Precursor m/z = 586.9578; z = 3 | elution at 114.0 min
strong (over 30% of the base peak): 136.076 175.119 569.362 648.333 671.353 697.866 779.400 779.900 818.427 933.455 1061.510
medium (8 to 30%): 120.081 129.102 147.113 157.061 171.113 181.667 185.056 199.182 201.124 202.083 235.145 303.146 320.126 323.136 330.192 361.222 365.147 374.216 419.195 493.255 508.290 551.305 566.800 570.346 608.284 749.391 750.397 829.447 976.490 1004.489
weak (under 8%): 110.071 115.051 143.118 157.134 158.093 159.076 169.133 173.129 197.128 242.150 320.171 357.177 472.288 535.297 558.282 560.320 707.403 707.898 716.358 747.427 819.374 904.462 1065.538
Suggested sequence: SNYVYRPASLDQW[+3.9949]R
ID confidence: probable, 90%
Chemical formula: C78H115N23O24
Share of listed intensity explained: 41%
Bonds covered: 8 of 13
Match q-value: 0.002
From protein: Possible glyoxalase II (Hydroxyacylglutathione hydrolase) (GLX II) (Rv0634c, I6Y4A5)
Location: 219-232
Organism: Mycobacterium tuberculosis
Measured neutral mass: 1757.852 Da
Order not fixed by the main ion series: S1-N2, P7-L10, Q12-W13
Fragment ions:
mz,ion
175.119,y1
493.255,y3
608.284,y4
976.490,y8
566.800,y9^2
648.333,y10^2
697.866,y11^2
779.400,y12^2
202.083,b2
365.147,b3
158.093,y1-NH3
558.282,y9-NH3^2
185.056,b2-NH3
933.455,b8-H2O
357.177,LDQ internal
136.076,imm. Y
779.900,y12^2+i

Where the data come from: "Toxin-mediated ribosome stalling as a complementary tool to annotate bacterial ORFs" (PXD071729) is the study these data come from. Sample source (organism): Mycobacterium tuberculosis H37Rv. For digestion, trypsin was used. Source instrument: Orbitrap Eclipse.